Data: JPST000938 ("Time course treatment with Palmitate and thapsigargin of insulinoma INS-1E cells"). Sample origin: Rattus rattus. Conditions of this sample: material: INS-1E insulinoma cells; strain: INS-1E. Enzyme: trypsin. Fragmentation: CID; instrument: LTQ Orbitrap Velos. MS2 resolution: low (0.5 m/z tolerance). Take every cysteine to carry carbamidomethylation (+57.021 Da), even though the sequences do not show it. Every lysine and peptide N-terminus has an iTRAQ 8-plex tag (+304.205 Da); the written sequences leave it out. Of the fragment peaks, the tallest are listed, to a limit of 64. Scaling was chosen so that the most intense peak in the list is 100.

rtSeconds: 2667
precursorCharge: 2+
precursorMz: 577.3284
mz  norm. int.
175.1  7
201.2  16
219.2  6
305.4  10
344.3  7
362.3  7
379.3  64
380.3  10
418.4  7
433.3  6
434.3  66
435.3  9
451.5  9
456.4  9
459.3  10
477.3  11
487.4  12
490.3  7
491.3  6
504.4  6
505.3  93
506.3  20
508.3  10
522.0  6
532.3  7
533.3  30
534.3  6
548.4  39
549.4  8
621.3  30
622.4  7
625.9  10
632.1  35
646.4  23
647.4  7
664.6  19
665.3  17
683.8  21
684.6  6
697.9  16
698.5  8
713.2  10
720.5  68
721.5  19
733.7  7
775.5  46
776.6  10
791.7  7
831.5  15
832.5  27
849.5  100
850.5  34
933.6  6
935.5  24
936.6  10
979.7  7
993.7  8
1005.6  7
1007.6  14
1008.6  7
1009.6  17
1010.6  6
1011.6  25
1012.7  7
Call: EVLEGFR (99%)
Modifications: only the fixed ones; Calculated mass: 1152.6446 Da; Intensity explained: 46%; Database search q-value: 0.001; From protein: Transforming, acidic coiled-coil containing protein 2 (Tacc2, A0A0G2K598); Position in protein: 2770-2776; Measured neutral mass: 1152.642 Da; Order taken from the database: none
Peak identities:
175.1,y1
379.3,y3
508.3,y4
621.3,y5
720.5,y6
434.3,b1
533.3,b2
646.4,b3
775.5,b4
832.5,b5
362.3,y3-NH3
490.3,y4-H2O
505.3,a2
380.3,y3 iso1
435.3,b1 iso1
534.3,b2 iso1
622.4,y5 iso1
647.4,b3 iso1
721.5,y6 iso1
776.6,b4 iso1